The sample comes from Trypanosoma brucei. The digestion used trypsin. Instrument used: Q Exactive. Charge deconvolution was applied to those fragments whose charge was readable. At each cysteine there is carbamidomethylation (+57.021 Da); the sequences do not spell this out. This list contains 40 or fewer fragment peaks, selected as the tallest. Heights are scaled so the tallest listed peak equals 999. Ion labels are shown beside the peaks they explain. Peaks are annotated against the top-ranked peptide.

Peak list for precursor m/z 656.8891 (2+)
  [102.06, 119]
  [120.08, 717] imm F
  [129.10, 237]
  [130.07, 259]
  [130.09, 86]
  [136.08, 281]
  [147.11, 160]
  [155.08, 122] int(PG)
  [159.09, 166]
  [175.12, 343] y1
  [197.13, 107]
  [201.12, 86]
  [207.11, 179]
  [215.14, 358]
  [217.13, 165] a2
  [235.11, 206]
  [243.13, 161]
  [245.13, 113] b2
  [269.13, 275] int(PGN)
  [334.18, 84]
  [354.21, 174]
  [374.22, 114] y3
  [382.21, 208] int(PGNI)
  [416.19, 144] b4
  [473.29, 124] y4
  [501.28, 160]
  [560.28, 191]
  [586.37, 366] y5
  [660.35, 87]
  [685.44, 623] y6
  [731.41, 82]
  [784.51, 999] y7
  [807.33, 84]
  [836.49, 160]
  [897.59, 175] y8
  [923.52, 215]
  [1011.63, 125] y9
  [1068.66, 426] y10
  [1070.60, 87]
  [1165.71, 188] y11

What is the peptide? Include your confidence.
{"FPGNIVVLVAQR": "secure"}

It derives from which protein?
40S ribosomal protein S7 (Tb09.160.2490, Q38FE4), residues 91 to 102; it is shared, with other genes numbering 1.

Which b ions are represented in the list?
b2 and b4.

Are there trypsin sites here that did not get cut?
Zero.